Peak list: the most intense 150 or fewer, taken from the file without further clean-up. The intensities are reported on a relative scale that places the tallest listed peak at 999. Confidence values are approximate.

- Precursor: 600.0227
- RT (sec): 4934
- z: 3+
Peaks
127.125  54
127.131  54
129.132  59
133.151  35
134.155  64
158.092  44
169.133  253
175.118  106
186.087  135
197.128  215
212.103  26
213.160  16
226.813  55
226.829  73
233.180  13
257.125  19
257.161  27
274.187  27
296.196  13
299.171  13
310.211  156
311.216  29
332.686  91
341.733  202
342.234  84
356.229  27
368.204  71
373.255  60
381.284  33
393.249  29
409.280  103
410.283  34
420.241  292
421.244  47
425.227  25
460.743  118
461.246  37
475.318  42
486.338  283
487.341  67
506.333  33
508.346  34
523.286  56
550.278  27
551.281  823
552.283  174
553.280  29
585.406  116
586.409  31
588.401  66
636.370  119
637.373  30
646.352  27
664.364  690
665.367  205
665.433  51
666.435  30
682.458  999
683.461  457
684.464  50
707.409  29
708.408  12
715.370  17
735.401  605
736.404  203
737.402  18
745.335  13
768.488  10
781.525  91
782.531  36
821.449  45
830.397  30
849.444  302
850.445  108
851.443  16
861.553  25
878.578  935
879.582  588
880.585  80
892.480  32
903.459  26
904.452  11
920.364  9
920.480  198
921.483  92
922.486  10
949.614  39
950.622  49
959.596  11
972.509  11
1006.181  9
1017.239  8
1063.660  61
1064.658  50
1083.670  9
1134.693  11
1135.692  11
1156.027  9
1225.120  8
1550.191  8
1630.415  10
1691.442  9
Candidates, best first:
  [+304.2071]-DMIANAPVPVIVVR (confident, 99%)
Elemental formula: C75[13C]7H141N19[15N]2O21S | Monoisotopic mass: 1797.0507 Da | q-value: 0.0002 | Protein match: Universal stress protein (Bd3193, Q6MIG5) | Protein positions: 294-307 | Organism: Bdellovibrio bacteriovorus | Neutral mass: 1797.046 Da | Stretches of unproven order: none
Fragment annotation: 127.125 [reporter]; 127.131 [reporter]; 129.132 [reporter]; 133.151 [reporter]; 134.155 [reporter]; 158.092 [y1-NH3]; 169.133 [int(PV-CO)]; 175.118 [y1]; 186.087 [int(AN)]; 197.128 [int(PV)]; 213.160 [int(VI)]; 257.125 [int(ANA)]; 257.161 [y2-NH3]; 274.187 [y2]; 296.196 [int(VPV)]; 299.171 [int(IAN)]; 310.211 [int(PVI)]; 311.216 [int(PVI) M+1]; 341.733 [y6(2+)]; 342.234 [y6(2+) M+1]; 356.229 [y3-NH3]; 373.255 [y3]; 393.249 [int(PVPV)]; 409.280 [int(VPVI)]; 410.283 [int(VPVI) M+1]; 420.241 [b1]; 421.244 [b1 M+1]; 486.338 [y4]; 487.341 [y4 M+1]; 506.333 [int(PVPVI)]; 508.346 [int(PVIVV)]; 523.286 [a2]; 551.281 [b2]; 552.283 [b2 M+1]; 585.406 [y5]; 586.409 [y5 M+1]; 636.370 [a3]; 637.373 [a3 M+1]; 646.352 [b3-H2O]; 664.364 [b3]; 665.367 [b3 M+1]; 665.433 [y6-NH3]; 666.435 [y6-NH3 M+1]; 682.458 [y6]; 683.461 [y6 M+1]; 684.464 [y6 M+2]; 707.409 [a4]; 708.408 [a4 M+1]; 735.401 [b4]; 736.404 [b4 M+1]; 737.402 [b4 M+2]; 781.525 [y7]; 782.531 [y7 M+1]; 821.449 [a5]; 849.444 [b5]; 850.445 [b5 M+1]; 851.443 [b5 M+2]; 861.553 [y8-NH3]; 878.578 [y8]; 879.582 [y8 M+1]; 880.585 [y8 M+2]; 892.480 [a6]; 903.459 [b6-NH3]; 920.480 [b6]; 921.483 [b6 M+1]; 922.486 [b6 M+2]; 949.614 [y9]; 1063.660 [y10]; 1064.658 [y10 M+1]; 1134.693 [y11]; 1135.692 [y11 M+1]

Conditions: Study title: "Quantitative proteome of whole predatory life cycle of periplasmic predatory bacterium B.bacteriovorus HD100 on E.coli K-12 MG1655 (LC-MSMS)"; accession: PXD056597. The sample was taken from Bdellovibrio bacteriovorus HD100. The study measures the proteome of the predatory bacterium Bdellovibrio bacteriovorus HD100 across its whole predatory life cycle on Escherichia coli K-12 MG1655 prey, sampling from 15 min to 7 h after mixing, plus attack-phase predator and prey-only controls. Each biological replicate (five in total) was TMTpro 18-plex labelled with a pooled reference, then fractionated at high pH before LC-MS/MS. Recorded for this sample: strain: HD100 and K-12 MG1655; material: cell pellet; genotype: wild type; medium: Ca/HEPES buffer. Digest: trypsin. Acquisition instrument: Orbitrap Fusion Lumos.